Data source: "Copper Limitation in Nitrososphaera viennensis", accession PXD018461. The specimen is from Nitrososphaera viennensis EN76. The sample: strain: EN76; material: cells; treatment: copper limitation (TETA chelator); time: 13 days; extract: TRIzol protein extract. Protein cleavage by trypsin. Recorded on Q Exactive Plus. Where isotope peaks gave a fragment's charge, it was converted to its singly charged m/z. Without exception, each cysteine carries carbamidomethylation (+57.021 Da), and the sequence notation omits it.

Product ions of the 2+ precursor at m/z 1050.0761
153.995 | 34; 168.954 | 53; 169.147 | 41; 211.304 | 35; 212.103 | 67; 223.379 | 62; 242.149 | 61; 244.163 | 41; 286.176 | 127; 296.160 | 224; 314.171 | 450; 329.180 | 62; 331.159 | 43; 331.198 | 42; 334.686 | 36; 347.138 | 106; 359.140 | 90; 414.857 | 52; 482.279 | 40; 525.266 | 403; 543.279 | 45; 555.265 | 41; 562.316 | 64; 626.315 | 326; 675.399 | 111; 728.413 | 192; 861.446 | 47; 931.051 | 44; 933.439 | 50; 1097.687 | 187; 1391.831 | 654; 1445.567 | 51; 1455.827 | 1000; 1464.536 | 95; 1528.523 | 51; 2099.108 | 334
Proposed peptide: (ac)-ASIQTTPGGM(ox)PVLILKEGTK
P(correct): 90%
Other candidates: none in contention
Modified residues: acetylation on the N-terminus and oxidation on M10
Elemental formula: C92H159N23O30S
Cleavages seen: 6 of 19
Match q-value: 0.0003
Source protein: Archaeal thermosome (ths5, A0A060HJE7)
Protein's organism: Nitrososphaera viennensis
Residues whose order the peaks leave open: A1-I3, Q4-T5, P7-M10, P11-I14, K16-K20
What each peak is: 562.316 y5 | 675.399 y6 +L | 1097.687 y10 | 1455.827 y14 | 728.413 y14(2+) | 314.171 b3 +(ac)-ASI | 543.279 b5 +QT | 296.160 b3-H2O | 525.266 b5-H2O | 626.315 b6-H2O | 286.176 a3 | 212.103 PGG internal | 242.149 IQ internal | 329.180 SIQ internal | 331.159 QTT internal | 359.140 PGGM(ox) internal